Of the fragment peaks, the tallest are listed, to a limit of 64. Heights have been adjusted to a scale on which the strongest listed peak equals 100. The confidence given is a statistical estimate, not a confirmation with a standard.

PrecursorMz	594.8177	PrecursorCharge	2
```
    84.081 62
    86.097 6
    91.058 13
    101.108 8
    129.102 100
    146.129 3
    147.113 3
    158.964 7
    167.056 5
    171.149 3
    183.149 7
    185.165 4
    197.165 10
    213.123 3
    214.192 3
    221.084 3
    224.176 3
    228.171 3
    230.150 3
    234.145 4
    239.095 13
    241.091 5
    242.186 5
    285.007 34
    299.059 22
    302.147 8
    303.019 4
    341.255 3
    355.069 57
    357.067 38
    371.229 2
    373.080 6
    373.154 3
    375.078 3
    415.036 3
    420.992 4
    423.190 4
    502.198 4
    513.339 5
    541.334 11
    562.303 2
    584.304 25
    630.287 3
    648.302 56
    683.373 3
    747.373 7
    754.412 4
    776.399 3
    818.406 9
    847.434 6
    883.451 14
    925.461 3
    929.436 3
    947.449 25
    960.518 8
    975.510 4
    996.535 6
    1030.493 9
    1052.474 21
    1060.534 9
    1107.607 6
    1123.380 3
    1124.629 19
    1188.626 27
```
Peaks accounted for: y_1 +K (147.113) | y_3 +M(ox)E (423.190) | y_5 +PQ (648.302) | y_6 +V (747.373) | y_7 +A (818.406) | y_8 +E (947.449) | y_9 +I (1060.534) | b_2 +KI (242.186) | b_3 +E (371.229) | b_5 +AV (541.334) | y_1-H2O (129.102) | y_5-CH4SO (584.304) | y_5-H2O (630.287) | y_6-CH4SO (683.373) | y_7-CH4SO (754.412) | y_8-CH4SO (883.451) | y_8-H2O (929.436) | y_9-CH4SO (996.535) | b_2-H2O (224.176) | a_1 (101.108) | a_2 (214.192) | a_5 (513.339) | parent (1188.626) | internal PQM(ox) (373.154) | internal PQM(ox)E (502.198) | immonium K-NH3 (84.081) | immonium L/I (86.097)
Candidates:
  KIEAVPQM(ox)EK (almost certain, 99%)
Calculated mass: 1187.6220 Da | Backbone bonds with an ion: 7 of 9 | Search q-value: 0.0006 | Precursor neutral mass: 1187.621 Da

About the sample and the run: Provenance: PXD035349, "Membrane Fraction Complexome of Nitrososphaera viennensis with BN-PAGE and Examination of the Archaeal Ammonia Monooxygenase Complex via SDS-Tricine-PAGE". The sample material stems from Nitrososphaera viennensis EN76. Proteolysis: trypsin. MS used: Q Exactive HF. Multiply charged fragments may be listed at their singly charged m/z, since the data were charge-deconvoluted.